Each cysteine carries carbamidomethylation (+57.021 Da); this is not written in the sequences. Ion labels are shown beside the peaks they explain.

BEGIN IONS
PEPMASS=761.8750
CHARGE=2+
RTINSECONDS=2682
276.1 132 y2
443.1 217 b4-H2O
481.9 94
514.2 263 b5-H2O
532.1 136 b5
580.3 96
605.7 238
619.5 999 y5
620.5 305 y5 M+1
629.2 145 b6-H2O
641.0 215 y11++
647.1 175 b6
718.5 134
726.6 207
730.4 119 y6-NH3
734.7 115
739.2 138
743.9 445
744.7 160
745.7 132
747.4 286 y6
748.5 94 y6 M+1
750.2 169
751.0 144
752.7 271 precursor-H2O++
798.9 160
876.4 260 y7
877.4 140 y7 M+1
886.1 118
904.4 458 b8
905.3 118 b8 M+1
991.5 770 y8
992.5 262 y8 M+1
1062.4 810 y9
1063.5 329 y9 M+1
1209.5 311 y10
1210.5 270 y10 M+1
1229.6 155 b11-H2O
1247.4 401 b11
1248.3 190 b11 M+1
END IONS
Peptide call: ELAFADEQPFVEK (high, 99%)
Modified residues: none
Elemental formula: C70H103N15O23
Theoretical neutral mass: 1521.7351 Da
Mass error: +0.2 ppm
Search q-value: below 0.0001
Observed mass: 1521.735 Da

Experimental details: Sample from Verticillium longisporum. The study compares the secreted proteins (exoproteome) of the vascular plant pathogen Verticillium longisporum grown in different media, including non-plant media, pectin-rich simulated xylem medium and xylem sap extracted from Brassica napus. Pre-grown mycelium was shifted into each medium for four days, and supernatant proteins were analysed by gel-based label-free LC-MS/MS. Sample details: strain: Vl43; material: culture supernatant (exoproteome); medium: simulated xylem medium; time: 4 days in test medium after 4 days pre-culture. Digestion enzyme: trypsin. Spectra were recorded on LTQ Orbitrap Velos using CID fragmentation. MS2 resolution: low (0.5 m/z tolerance).